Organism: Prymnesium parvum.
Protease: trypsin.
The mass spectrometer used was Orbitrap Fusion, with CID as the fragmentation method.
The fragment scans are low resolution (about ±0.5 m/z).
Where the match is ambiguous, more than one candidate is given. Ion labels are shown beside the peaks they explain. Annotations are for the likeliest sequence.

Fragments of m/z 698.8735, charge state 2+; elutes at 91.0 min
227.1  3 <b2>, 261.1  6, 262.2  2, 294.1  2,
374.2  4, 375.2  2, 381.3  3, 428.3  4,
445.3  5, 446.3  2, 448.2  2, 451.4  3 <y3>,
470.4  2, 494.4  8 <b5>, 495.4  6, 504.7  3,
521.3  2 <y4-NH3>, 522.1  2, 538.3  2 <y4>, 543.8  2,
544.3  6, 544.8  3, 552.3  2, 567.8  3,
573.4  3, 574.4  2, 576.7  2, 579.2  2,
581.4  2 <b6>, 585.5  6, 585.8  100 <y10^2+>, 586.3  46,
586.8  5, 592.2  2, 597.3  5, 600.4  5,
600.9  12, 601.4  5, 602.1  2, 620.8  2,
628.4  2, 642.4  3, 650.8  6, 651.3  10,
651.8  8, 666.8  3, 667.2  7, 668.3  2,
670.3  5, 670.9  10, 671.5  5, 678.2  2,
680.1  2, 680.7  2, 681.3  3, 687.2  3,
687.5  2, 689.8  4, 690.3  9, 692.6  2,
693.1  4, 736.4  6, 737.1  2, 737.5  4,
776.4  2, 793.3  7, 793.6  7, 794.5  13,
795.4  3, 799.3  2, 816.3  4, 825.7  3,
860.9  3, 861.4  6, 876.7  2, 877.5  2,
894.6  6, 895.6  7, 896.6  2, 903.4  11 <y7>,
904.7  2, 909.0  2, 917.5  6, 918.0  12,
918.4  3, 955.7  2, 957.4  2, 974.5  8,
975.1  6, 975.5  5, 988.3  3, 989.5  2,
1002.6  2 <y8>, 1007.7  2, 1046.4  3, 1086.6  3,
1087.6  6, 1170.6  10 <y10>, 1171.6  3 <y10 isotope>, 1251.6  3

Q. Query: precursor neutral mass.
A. Computed: 1395.732 Da. Method: (m/z − 1.00728) × 2.

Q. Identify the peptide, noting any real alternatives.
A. LLPAVSDYSYLR (confidence 99%)

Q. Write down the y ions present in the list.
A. y3, y4, y7, y8 and y10.

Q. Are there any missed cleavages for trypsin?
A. No missed cleavages.

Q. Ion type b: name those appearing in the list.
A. b2, b5 and b6.